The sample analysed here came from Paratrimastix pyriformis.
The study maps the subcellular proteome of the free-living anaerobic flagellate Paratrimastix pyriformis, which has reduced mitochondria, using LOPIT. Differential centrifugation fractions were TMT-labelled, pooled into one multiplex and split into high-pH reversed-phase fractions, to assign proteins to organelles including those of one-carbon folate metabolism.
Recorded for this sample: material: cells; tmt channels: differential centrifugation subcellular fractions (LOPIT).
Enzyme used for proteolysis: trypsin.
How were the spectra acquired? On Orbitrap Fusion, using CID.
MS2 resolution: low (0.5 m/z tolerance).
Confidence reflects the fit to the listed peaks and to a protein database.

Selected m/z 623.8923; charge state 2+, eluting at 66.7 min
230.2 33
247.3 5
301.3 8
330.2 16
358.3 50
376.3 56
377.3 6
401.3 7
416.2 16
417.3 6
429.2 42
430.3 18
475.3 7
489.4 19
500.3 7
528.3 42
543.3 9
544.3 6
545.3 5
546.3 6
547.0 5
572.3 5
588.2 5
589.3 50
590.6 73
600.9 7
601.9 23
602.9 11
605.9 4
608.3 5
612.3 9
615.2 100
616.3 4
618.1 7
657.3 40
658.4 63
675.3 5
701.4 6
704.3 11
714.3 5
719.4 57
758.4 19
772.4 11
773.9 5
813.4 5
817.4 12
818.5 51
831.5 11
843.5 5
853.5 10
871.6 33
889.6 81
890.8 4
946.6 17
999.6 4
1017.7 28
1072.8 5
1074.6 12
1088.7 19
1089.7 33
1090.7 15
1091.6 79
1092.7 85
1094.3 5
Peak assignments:
  615.2 parent-H2O(2+)
  889.6 y6
  590.6 y3
  719.4 y4
  376.3 y1
  818.5 y5
  358.3 b1
  528.3 b3
  429.2 b2
  657.3 b4
  871.6 b6
  758.4 b5
  489.4 y2
  330.2 a1
  853.5 b6-H2O
  401.3 a2
  500.3 a3
  377.3 y1 13C
  701.4 y4-H2O
  572.3 y3-H2O
Proposed peptides:
  (tmt)-QAVETLK(tmt) (confidence 0.99)
Elemental formula: C50[13C]8H101N11[15N]2O16; Theoretical neutral mass: 1245.7698 Da; Error: +0.2 ppm; Bonds covered: 6 of 6; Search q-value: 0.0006; From protein: Uncharacterized protein (PAPYR_6597, A0ABQ8UKG7); Position in protein: 644-650; Protein's organism: Paratrimastix pyriformis; Measured neutral mass: 1245.770 Da; Residues whose order the peaks leave open: none